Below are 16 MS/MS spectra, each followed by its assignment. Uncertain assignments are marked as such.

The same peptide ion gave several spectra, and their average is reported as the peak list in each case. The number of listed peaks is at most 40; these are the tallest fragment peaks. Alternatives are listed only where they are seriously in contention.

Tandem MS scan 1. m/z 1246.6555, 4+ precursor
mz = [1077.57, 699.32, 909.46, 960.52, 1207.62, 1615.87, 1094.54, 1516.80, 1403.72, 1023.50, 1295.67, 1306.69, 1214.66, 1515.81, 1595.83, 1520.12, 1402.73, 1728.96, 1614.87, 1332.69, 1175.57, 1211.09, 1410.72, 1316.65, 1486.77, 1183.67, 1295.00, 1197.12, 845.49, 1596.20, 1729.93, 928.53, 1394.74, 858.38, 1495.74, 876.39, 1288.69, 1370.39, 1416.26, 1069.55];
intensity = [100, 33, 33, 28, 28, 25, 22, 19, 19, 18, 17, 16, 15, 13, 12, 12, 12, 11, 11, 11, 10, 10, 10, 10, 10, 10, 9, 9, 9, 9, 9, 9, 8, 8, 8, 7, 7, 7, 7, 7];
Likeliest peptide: TVINFDNAIIAAGSRPIQLPFIPHEDPRIWDSTDALELKEVPER (60%)
Marked peaks: b8-17 858.38, y18^2 1077.57, y10 1183.67, y34^3 1295.00, y22^2 1316.65, y35^3 1332.69, y36^3 1370.39, y13 1486.77

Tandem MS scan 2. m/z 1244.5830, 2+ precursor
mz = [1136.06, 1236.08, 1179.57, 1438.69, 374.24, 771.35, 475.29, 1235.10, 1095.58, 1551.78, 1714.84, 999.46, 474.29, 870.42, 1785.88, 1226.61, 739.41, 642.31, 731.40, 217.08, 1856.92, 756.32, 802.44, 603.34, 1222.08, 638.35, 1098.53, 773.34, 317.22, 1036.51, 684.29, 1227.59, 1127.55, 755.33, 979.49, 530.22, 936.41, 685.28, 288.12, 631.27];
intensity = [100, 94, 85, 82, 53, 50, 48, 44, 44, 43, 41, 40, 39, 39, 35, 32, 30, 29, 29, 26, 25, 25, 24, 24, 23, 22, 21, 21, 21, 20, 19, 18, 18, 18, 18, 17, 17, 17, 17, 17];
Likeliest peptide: TDAQN[+0.9840]TAAYIGNGDRAETYTGGLK (95%)
From protein: Outer membrane porin C (ompC, P06996); Protein positions: 224-247
Marked peaks: b2 217.08, b3 288.12, y3 317.22, y4 374.24, y5 475.29, y6 638.35, b7-18 685.28, y7 739.41, b8-18 756.32, y19^2 979.49, y10 1095.58, y22-18^2 1127.55, p-17^2 1236.08, y14 1438.69, y15 1551.78, y16 1714.84, y17 1785.88, y18 1856.92

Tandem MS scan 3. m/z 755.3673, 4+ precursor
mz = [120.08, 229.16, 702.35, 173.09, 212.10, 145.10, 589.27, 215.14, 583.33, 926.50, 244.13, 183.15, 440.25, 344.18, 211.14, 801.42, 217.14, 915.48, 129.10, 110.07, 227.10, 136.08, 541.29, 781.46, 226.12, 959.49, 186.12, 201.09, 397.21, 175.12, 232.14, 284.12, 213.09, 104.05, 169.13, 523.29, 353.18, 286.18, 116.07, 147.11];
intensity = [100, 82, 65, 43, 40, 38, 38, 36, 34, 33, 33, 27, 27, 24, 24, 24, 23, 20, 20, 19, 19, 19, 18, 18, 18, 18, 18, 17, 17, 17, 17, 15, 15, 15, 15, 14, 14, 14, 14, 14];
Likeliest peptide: TAIMEN[+0.9840]AHLVLSAASFAESDGTVINNEGR (90%)
From protein: NADH-quinone oxidoreductase subunit G (nuoG, P33602); Protein positions: 598-626
Marked peaks: imm(M) 104.05, imm(H) 110.07, imm(F) 120.08, a2 145.10, b2 173.09, y1 175.12, y2 232.14, b3 286.18, y5 589.27, y6 702.35, y7 801.42, y9 959.49

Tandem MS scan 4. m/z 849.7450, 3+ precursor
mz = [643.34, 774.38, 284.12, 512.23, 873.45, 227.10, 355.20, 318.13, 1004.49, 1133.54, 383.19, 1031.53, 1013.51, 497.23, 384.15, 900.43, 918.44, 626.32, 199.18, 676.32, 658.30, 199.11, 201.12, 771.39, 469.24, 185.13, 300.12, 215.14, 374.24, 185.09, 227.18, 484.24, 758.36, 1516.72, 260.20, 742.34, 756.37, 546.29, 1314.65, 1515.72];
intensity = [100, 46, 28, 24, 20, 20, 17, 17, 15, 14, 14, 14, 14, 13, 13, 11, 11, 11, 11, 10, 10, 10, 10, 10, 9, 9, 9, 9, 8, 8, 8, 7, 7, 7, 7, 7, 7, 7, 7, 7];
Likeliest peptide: TTDVTGTIELPEGVEMVMPGDN[+0.9840]IK (90%)
Marked peaks: b2-18 185.09, y2 260.20, internal-PEG 284.12, b3-18 300.12, b3 318.13, internal-PEGV 383.19, internal-PEGVE 512.23, y6-18 626.32, b7-18 658.30, b7 676.32, b8-18 771.39, b9-18 900.43, b9 918.44, b10-18 1013.51, b10 1031.53, b13 1314.65, y14 1516.72

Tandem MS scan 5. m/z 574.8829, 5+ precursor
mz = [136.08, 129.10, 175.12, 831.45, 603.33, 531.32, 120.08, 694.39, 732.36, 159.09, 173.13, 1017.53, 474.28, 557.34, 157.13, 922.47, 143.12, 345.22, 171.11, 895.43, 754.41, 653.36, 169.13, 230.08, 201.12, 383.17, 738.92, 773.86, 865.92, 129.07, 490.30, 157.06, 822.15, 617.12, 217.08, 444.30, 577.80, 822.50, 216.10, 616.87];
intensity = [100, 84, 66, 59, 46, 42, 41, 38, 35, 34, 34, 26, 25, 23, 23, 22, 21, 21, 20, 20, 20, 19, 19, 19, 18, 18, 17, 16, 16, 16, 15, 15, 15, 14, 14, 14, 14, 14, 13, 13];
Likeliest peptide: TN[+0.9840]N[+0.9840]SIASSHILALNYDHWHYSVVAR (99%)
From protein: Nucleoside-specific channel-forming protein Tsx (tsx, P0A927); Protein positions: 232-256
Marked peaks: imm(Y) 136.08, internal-VA-28 143.12, imm(W) 159.09, internal-VA 171.11, internal-SI-28 173.13, y1 175.12, internal-SI 201.12, b2 217.08, y3 345.22, internal-ASSH 383.17, y4 444.30, y5 531.32, y9^2 577.80, y6 694.39, y12^2 773.86, y7 831.45, y14^2 865.92, y15^2 922.47, y8 1017.53

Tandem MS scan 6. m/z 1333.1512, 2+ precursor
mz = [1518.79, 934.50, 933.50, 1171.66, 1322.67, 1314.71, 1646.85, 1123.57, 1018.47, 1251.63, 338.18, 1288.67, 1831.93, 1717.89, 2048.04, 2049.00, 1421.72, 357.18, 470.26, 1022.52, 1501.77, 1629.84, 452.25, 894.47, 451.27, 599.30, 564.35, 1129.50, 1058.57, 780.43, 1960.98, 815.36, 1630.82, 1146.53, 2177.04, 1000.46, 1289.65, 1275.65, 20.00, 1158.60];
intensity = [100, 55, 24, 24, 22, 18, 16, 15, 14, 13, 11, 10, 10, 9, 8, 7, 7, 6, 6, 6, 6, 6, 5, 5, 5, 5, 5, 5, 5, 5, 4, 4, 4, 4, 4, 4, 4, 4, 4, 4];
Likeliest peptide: SVSTLESEN[+0.9840]AQPVAQTQNSELIYR (99%)
From protein: Xanthine permease XanP (xanP, P0AGM9); Protein positions: 2-25
Marked peaks: y2 338.18, b4-18 357.18, y3 451.27, b5-18 470.26, y4 564.35, b6-18 599.30, y6 780.43, y7 894.47, y8 1022.52, y9 1123.57, b11-18 1129.50, y10 1251.63, y23^2 1289.65, y11 1322.67, y12 1421.72, y13-17 1501.77, y13 1518.79, y14-17 1629.84, y14 1646.85, y15 1717.89, y18 2049.00

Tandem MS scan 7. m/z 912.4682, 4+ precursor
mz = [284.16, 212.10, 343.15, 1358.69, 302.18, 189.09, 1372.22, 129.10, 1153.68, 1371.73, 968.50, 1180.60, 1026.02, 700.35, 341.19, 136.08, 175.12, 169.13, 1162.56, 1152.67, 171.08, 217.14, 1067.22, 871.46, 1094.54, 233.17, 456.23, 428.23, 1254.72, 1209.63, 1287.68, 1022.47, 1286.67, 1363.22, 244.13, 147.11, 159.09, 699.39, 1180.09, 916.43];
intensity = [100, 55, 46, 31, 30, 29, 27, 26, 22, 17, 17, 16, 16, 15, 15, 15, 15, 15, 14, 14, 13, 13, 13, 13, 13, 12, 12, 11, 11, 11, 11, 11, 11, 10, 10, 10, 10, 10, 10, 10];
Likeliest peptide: STIFPN[+0.9840]MIGLTIAVHN[+0.9840]GRQHVPVFVTDEMVGHK (90%)
From protein: Small ribosomal subunit protein uS19 (rpsS, P0A7U3); Protein positions: 38-70
Marked peaks: y1-18 129.10, y1 147.11, b2-18 171.08, b2 189.09, b3-18 284.16, b3 302.18, y3 341.19, y6 700.35, y8 916.43, y17^2 968.50, y18^2 1026.02, y19^2 1094.54, y10 1162.56, y23^2 1286.67, y12 1358.69, y25-17^2 1363.22, y25^2 1371.73, y25^2 13C 1372.22

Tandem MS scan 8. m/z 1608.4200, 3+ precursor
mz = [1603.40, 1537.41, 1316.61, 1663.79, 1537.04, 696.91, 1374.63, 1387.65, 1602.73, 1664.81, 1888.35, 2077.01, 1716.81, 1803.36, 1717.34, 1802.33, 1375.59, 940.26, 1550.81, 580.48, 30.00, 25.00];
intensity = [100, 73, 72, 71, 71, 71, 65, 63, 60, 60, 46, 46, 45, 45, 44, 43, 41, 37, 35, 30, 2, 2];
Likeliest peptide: TDAQNTAAYIGN[+0.9840]GDRAETYTGGLKYDANNIYLAAQYTQTYNATR (20%); TDAQNTAAYIGNGDRAETYTGGLKYDAN[+0.9840]NIYLAAQYTQTYNATR (20%); TDAQNTAAYIGNGDRAETYTGGLKYDANN[+0.9840]IYLAAQYTQTYNATR (10%); TDAQN[+0.9840]TAAYIGNGDRAETYTGGLKYDANNIYLAAQYTQTYNATR (5%)
Marked peaks under the best match: y11 1316.61, b26^2 1374.63, b14-18 1375.59, y12 1387.65, p-17^3 1602.73, y14 1663.79, y14 13C 1664.81

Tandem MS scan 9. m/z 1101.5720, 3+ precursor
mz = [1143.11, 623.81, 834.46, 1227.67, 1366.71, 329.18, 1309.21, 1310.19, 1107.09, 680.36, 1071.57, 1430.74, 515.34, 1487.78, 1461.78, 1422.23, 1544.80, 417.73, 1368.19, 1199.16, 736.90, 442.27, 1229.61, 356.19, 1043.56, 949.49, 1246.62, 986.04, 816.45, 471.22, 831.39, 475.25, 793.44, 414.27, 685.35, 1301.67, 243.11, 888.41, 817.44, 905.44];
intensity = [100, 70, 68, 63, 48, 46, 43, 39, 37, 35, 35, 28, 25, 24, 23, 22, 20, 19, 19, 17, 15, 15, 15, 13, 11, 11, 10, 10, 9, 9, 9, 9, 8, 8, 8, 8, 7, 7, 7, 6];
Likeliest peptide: TLN[+0.9840]LQDYGIAAGNSANLIILPAEN[+0.9840]GFDALRR (55%); TLNLQ[+0.9840]DYGIAAGNSANLIILPAEN[+0.9840]GFDALRR (45%)
From protein: Cytosine deaminase (codA, P25524); Protein positions: 361-391
Marked peaks under the best match: internal-AGN 243.11, y7^2 417.73, y8^2 475.25, y4 515.34, y11^2 623.81, y12^2 680.36, y13^2 736.90, y14^2 793.44, y7-18 816.45, y7-18 13C 817.44, b7-18 831.39, y7 834.46, b8-18 888.41, y8 949.49, y18^2 986.04, y20^2 1071.57, y21^2 1107.09, y23^2 1199.16, y24^2 1227.67, y11 1246.62, y26^2 1366.71, y27-17^2 1422.23, y27^2 1430.74, y29^2 1544.80

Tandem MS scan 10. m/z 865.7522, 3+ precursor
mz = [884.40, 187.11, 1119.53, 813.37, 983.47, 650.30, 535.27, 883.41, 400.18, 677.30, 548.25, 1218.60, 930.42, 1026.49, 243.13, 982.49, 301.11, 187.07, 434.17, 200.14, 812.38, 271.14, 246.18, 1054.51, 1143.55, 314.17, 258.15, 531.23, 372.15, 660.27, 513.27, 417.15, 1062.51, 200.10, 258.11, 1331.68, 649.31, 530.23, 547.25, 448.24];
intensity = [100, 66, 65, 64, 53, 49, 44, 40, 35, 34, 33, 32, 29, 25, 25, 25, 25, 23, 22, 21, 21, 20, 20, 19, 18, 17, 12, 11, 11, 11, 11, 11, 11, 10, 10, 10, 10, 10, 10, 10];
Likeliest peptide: SVAN[+0.9840]SQDIDLVVNANAVAYN[+0.9840]SSDVK (50%); SVANSQDIDLVVN[+0.9840]ANAVAYN[+0.9840]SSDVK (30%); SVANSQDIDLVVNAN[+0.9840]AVAYN[+0.9840]SSDVK (15%)
Marked peaks under the best match: internal-AN[+0.9840] 187.07, b2 187.11, y2 246.18, b3 258.15, y4 448.24, y5 535.27, y6 650.30, y7 813.37, y8 884.40, y9 983.47, y10 1054.51, b11 1143.55

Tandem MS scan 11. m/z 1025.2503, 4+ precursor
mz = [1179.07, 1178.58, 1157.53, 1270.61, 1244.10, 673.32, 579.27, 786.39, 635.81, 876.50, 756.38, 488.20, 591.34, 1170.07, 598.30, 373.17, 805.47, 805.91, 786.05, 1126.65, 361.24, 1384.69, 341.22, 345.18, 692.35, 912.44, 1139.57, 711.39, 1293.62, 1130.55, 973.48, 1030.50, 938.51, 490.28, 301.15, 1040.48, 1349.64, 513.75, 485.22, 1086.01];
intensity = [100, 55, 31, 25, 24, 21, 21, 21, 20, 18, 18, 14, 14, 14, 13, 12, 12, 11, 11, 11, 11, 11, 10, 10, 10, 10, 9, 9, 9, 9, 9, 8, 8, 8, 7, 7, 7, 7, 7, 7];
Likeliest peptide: TGDVDGKPAAGGMLLQVMPAQN[+0.9840]AQQDDFDHLATLTETIK (98%)
From protein: 33 kDa chaperonin (hslO, P0A6Y5); Protein positions: 158-196
Marked peaks: internal-DGK 301.15, internal-LQV 341.22, a4 345.18, y3 361.24, b4 373.17, internal-PAAGGM 485.22, b5 488.20, y4 490.28, b12^2 513.75, b13^2 579.27, y5 591.34, b14^2 635.81, b7 673.32, b15^2 692.35, b16^2 756.38, y21^3 786.39, y7 805.47, b17^2 805.91, y8 876.50, b10 912.44, y17^2 973.48, y19-18^2 1086.01, y10 1126.65, y20^2 1130.55, b13 1157.53, y21-18^2 1170.07, y21^2 1179.07, b14 1270.61, y24-17^2 1349.64

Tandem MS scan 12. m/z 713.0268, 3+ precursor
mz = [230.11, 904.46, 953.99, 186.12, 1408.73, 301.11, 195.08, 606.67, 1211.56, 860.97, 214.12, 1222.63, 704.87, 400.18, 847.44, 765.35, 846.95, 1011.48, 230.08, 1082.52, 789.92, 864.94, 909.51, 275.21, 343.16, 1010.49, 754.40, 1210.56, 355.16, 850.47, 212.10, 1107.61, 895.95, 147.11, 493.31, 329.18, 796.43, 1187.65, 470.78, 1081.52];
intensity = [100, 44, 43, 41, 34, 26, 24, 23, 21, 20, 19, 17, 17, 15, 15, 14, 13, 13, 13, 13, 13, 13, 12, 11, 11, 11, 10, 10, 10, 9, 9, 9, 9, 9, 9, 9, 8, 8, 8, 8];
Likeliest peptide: TQVN[+0.9840]N[+0.9840]AVSVDEKDIEAFKK (99%)
From protein: PTS system mannose-specific EIIAB component (manX, P69797); Protein positions: 275-293
Marked peaks: y1 147.11, b2-18 212.10, b2 230.11, y2 275.21, b3 329.18, internal-QVN[+0.9840] 343.16, y4 493.31, y12^2 704.87, y13^2 754.40, y14^2 789.92, y15^2 847.44, y7 850.47, y16-18^2 895.95, y9 1107.61, y10 1222.63, y12 1408.73

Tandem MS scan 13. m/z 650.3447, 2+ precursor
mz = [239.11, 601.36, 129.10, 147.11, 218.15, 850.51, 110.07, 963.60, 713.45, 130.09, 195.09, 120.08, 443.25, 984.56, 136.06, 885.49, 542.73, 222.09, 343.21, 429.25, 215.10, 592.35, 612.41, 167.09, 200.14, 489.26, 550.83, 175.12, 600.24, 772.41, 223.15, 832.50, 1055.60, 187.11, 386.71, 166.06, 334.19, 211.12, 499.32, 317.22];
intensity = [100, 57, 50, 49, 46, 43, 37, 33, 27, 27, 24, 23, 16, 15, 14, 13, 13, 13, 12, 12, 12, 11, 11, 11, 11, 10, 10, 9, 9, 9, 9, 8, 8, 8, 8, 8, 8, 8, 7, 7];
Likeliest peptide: THLHTLS[+79.9663]LVAK (90%); THLHT[+79.9663]LSLVAK (5%)
From protein: Nitrogen regulatory protein (ptsN, P69829); Protein positions: 119-129
Marked peaks under the best match: imm(H) 110.07, y1-18 129.10, y1-17 130.09, y1 147.11, y2-18 200.14, a2 211.12, y2 218.15, b2 239.11, y3 317.22, b3-18 334.19, b7-98^2 386.71, b8-98^2 443.25, b4 489.26, y5-98 499.32, y10-98^2 550.83, p-98^2 601.36, y6-98 612.41, y7-98 713.45, b7-98 772.41, y8-98 850.51, b8-98 885.49, y9-98 963.60, b9-98 984.56, b10-98 1055.60

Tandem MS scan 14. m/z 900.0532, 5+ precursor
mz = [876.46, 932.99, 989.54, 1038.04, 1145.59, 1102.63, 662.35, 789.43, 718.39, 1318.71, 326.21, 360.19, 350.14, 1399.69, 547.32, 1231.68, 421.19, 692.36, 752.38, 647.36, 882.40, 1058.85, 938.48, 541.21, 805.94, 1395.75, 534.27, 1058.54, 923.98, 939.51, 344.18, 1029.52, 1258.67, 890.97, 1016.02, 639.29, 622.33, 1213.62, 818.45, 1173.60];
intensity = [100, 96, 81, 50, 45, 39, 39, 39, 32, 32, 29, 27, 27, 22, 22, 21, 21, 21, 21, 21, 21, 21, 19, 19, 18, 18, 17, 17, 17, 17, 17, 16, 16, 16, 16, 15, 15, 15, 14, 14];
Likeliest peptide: SVAN[+0.9840]LFDLTTFISSVDRDYLYPNPGSNIHIVNNGVDTSALR (55%); SVANLFDLTTFISSVDRDYLYPNPGSN[+0.9840]IHIVNNGVDTSALR (30%)
Marked peaks under the best match: y5 547.32, y6 662.35, y20^3 692.36, y8 818.45, y18-17^2 923.98, y19^2 989.54, y28^3 1029.52, y20^2 1038.04, y29^3 1058.54, y11 1145.59, y12 1258.67, y13 1395.75

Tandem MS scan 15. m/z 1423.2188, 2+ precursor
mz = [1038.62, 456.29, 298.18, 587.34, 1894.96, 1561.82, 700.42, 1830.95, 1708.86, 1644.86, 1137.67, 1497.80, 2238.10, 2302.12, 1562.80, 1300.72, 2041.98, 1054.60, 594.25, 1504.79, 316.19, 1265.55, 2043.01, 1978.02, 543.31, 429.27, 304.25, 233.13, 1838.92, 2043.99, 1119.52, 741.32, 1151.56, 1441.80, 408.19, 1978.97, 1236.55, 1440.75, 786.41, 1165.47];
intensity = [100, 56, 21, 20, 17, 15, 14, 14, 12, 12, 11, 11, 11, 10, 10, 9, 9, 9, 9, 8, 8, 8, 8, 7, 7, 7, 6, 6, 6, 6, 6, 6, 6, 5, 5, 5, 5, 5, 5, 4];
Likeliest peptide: TTLLN[+0.9840]PYFGEFGGM[+15.9949]YVPQILMPALR (99%)
From protein: Tryptophan synthase beta chain (trpB, P0A879); Protein positions: 2-26
Marked peaks: b3-18 298.18, b3 316.19, internal-PYF 408.19, b4 429.27, y4 456.29, y5 587.34, internal-PYFGE 594.25, y6 700.42, internal-PYFGEF 741.32, b7-18 786.41, y9 1038.62, b10-18 1119.52, y10 1137.67, y20^2 1151.56, y11 1300.72, y14-64 1497.80, y13 1504.79, y14 1561.82, y15 1708.86, y17-64 1830.95, y17 1894.96, y18-64 1978.02, y18 2041.98, y18 13C 2043.01, y18 13C2 2043.99, y20-64 2238.10, y20 2302.12

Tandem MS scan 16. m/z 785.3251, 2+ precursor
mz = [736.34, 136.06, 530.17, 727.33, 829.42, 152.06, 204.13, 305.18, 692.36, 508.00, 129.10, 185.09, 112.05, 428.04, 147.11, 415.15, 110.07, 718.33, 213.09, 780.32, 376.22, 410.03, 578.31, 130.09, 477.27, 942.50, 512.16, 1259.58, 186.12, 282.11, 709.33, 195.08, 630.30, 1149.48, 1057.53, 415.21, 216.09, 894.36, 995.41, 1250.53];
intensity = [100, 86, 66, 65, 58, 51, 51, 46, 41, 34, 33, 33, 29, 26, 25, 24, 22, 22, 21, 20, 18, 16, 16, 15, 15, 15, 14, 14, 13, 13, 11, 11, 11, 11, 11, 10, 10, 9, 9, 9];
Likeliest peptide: [+42.0106]-S[+79.9663]TSDDIHNTTATGK (55%); [+42.0106]-ST[+79.9663]SDDIHNTTATGK (40%)
From protein: Catalase-peroxidase (katG, P13029); Protein positions: 2-15
Marked peaks under the best match: imm(H) 110.07, y1-18 129.10, y1-17 130.09, y1 147.11, y2-18 186.12, y2 204.13, b2-98 213.09, y3 305.18, y4 376.22, b4-98 415.15, y8^2 415.21, y5 477.27, b5-98 530.17, y6 578.31, y12^2 630.30, y7 692.36, p-98^2 736.34, b7-98 780.32, y8 829.42, b8-98 894.36, y9 942.50, b9-98 995.41, y10 1057.53, y12 1259.58

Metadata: The biological material was derived from Escherichia coli. Fragmentation by HCD.